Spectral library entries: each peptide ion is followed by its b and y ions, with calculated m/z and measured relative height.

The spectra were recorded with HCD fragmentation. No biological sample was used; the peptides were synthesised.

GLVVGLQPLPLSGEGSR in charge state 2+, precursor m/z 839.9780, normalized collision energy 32
171.113 8 b2
175.119 1 y1
270.181 25 b3
319.172 5 y3
369.250 3 b4
401.706 3 y8^2+
426.271 5 b5
505.237 2 y5
539.355 6 b6
592.269 4 y6
667.414 1 b7
802.405 20 y8
915.489 3 y9
1012.542 100 y10
1140.601 17 y11
1253.685 6 y12
1310.706 22 y13
1409.775 6 y14

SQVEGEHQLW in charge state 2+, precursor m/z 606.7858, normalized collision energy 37
205.097 27 y1
216.098 100 b2
315.166 10 b3
318.181 3 y2
446.240 2 y3
583.299 10 y4
630.273 1 b6
712.341 1 y5
767.332 5 b7
769.363 5 y6
895.390 7 b8
898.405 7 y7
997.474 9 y8
1008.474 2 b9

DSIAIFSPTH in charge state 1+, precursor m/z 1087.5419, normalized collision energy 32
156.077 57 y1
203.066 2 b2
257.124 17 y2
316.150 26 b3
354.177 100 y3
387.187 59 b4
441.209 48 y4
500.271 17 b5
588.278 25 y5
647.340 4 b6
701.362 10 y6
734.372 2 b7
772.399 9 y7
972.515 3 y9

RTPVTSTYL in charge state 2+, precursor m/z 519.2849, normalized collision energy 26
132.102 24 y1
258.156 2 b2
278.166 8 b5^2+
295.165 37 y2
372.206 3 b7^2+
396.213 3 y3
453.738 3 b8^2+
454.277 14 b4
555.325 15 b5
584.293 2 y5
642.357 14 b6
743.405 100 b7
780.414 2 y7
906.468 61 b8

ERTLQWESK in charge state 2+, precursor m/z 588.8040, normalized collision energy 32
147.113 31 y1
234.145 100 y2
286.151 6 b2
314.674 2 b5^2+
363.187 12 y3
387.199 3 b3
407.714 3 b6^2+
472.235 2 b7^2+
500.283 10 b4
524.283 21 y8^2+
549.267 15 y4
628.341 57 b5
677.325 4 y5
790.409 2 y6
814.421 37 b6
891.457 5 y7
943.463 61 b7
1030.495 14 b8

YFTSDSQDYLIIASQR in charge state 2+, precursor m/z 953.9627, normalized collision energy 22
175.119 6 y1
303.178 9 y2
311.139 24 b2
390.210 47 y3
412.187 15 b3
461.247 98 y4
499.219 2 b4
574.331 100 y5
614.246 14 b5
687.415 47 y6
701.278 5 b6
748.373 1 y13^2+
798.897 33 y14^2+
800.499 26 y7
829.336 10 b7
872.431 4 y15^2+
944.363 13 b8
963.562 18 y8
1078.589 23 y9
1107.427 8 b9
1206.648 10 y10
1220.511 17 b10
1293.680 20 y11
1333.595 22 b11
1408.707 7 y12
1446.679 14 b12
1495.739 9 y13
1517.716 4 b13
1596.786 7 y14

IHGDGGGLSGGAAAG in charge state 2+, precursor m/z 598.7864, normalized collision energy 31
147.076 29 y2
218.114 13 y3
251.150 12 b2
308.172 4 b3
354.177 5 b8^2+
397.693 10 b9^2+
403.194 7 y6
423.199 4 b4
426.204 14 b10^2+
454.715 100 b11^2+
490.226 92 y7
525.752 29 b13^2+
537.242 6 b6
561.270 3 b14^2+
594.263 9 b7
707.347 35 b8
794.379 13 b9
851.401 5 b10
908.422 49 b11
979.459 51 b12
1050.496 31 b13

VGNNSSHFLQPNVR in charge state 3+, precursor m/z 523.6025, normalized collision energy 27
157.097 9 b2
175.119 2 y1
243.145 5 y4^2+
271.140 2 b3
348.657 1 b7^2+
385.183 1 b4
422.191 2 b8^2+
478.733 2 b9^2+
485.283 35 y4
505.780 4 y8^2+
542.762 3 b10^2+
549.296 5 y9^2+
592.812 8 y10^2+
613.342 10 y5
649.834 12 y11^2+
696.306 2 b7
706.855 31 y12^2+
726.426 8 y6
735.366 100 y13^2+
843.374 2 b8
873.494 6 y7
956.458 3 b9
1010.553 2 y8
1084.517 1 b10

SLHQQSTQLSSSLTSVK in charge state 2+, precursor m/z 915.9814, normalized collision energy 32
147.113 35 y1
246.181 20 y2
333.213 36 y3
338.182 100 b3
434.261 41 y4
466.241 55 b4
547.345 11 y5
594.299 42 b5
681.331 16 b6
721.409 19 y7
782.379 8 b7
808.441 42 y8
815.923 78 y15^2+
910.438 13 b8
921.525 21 y9
1023.522 22 b9
1049.584 14 y10
1150.631 22 y11
1237.663 43 y12
1365.722 42 y13
1493.781 28 y14

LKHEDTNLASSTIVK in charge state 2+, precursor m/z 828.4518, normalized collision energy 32
147.113 13 y1
242.186 8 b2
246.181 21 y2
359.265 5 y3
379.245 8 b3
460.313 4 y4
476.248 1 b8^2+
508.288 6 b4
511.767 4 b9^2+
547.345 4 y5
555.283 5 b10^2+
598.799 1 b11^2+
623.315 7 b5
634.377 9 y6
649.323 5 b12^2+
705.414 8 y7
705.865 3 b13^2+
707.862 100 y13^2+
724.362 2 b6
755.399 2 b14^2+
771.910 13 y14^2+
818.498 5 y8
838.405 2 b7
932.541 4 y9
951.489 4 b8
1022.527 5 b9
1033.589 10 y10
1109.559 2 b10
1148.616 18 y11
1277.658 22 y12
1297.638 4 b12
1410.722 4 b13
1414.717 10 y13
1509.791 2 b14

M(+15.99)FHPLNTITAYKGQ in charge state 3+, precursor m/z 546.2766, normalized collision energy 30
147.076 17 y1
204.098 2 y2
283.650 2 y5^2+
295.111 2 b2
332.193 26 y3
334.174 7 y6^2+
378.679 9 b6^2+
429.202 22 b7^2+
432.170 18 b3
495.256 39 y4
536.268 6 b9^2+
566.293 26 y5
642.307 9 b5
667.341 100 y6
756.350 24 b6
780.425 4 y7
857.397 49 b7
970.482 4 b8